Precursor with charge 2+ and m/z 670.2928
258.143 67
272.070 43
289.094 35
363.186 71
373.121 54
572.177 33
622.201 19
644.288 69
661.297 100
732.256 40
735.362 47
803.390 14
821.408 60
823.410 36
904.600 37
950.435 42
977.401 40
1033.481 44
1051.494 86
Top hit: C(cam)QTESSGNISEK
Est. probability: 90%
Lower-ranked matches: none
Formula: C51H86N16O24S
Calculated mass: 1338.5722 Da
Precursor mass error: -0.8 ppm
Intensity explained: 74%
Backbone bonds with an ion: 4 of 11
Protein match: Probable nicotinate-nucleotide pyrophosphorylase [carboxylating] (SAMN05444388_10488, A0A1M5M8Y1)
Protein's organism: Flavobacterium johnsoniae
Residues the ladder does not order: C1-Q2, S5-I9, S10-K12
Annotated peaks:
258.143 67 y(2)-H2O+
272.070 43 b(2)-NH3+
289.094 35 b(2)+
363.186 71 y(3)+
373.121 54 b(3)-NH3+
572.177 33 ?
622.201 19 ?
644.288 69 ?
661.297 100 precursor-H2O++
732.256 40 b(7)-H2O+
735.362 47 ?
803.390 14 y(8)-H2O+
821.408 60 y(8)+
823.410 36 ?
904.600 37 ?
950.435 42 y(9)+
977.401 40 b(9)+
1033.481 44 y(10)-H2O+
1051.494 86 y(10)+

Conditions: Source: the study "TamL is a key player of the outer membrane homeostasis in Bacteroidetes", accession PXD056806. Sample species: Flavobacterium johnsoniae. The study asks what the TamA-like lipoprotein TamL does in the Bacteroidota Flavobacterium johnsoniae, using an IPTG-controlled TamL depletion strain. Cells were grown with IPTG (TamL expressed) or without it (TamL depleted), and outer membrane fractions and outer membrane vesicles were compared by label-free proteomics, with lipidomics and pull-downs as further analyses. Recorded for this sample: medium: CYE medium. For digestion, trypsin was used. Instrument of acquisition: timsTOF Pro.